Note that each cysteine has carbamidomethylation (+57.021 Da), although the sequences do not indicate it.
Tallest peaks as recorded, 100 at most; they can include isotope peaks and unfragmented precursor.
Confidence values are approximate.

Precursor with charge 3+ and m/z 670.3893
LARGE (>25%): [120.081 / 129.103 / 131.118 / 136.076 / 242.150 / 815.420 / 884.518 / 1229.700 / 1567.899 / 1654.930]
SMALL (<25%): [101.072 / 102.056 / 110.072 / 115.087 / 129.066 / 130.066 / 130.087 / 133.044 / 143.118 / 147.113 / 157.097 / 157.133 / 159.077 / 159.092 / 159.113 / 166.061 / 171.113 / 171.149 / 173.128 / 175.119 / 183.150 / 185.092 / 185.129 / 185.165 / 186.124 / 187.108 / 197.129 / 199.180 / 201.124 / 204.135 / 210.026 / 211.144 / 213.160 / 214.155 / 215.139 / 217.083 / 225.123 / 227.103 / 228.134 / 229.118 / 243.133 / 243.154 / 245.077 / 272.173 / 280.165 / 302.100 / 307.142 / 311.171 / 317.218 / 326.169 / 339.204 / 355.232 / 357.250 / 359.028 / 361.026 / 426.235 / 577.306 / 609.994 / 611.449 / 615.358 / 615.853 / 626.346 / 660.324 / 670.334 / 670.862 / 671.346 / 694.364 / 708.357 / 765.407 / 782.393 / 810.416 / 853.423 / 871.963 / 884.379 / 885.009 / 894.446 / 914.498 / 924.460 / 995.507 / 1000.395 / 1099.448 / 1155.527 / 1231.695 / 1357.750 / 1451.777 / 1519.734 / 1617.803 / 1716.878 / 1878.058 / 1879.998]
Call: LQLSPIQPK(+27.99)RPAATYLGK
Confidence: likely, 80%
Close rivals: LQLSPIQPKRPAAT(+27.99)YLGK (long shot, 5%)
From protein: Variant surface glycoprotein MITAT 1.2 (P26332)
Species: Trypanosoma brucei
Neutral mass: 2008.146 Da
Annotation (first sequence): y14 (1567.899), b2 (242.150), y15 (1654.930), y16++ (884.518), y11 (1229.700), imm. Y (136.076), y1-H2O (129.103), b2-NH3 (225.123), y2 (204.135), y12 (1357.750), imm. Q (101.072), PIQ internal (339.204), y1 (147.113), y1-NH3 (130.087), LS internal (201.124), PI-CO internal (183.150), y11++ (615.358), y3++ (159.113), PI internal (211.144), b3 (355.232), y17-H2O (1878.058), LG-CO internal (143.118), LG internal (171.113), y3 (317.218), y2-NH3 (187.108), SP internal (185.092), a2 (214.155), y2-H2O (186.124), b2 M+1 (243.154), SP-CO internal (157.097), LS-CO internal (173.128), QLSP internal (426.235)

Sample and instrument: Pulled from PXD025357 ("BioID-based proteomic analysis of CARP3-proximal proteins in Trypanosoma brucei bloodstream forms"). Species of origin: Trypanosoma brucei. Sample conditions: material: cells; time: bloodstream form. Digestion was done with trypsin. Spectra were acquired on Q Exactive. Where isotope peaks gave a fragment's charge, it was converted to its singly charged m/z.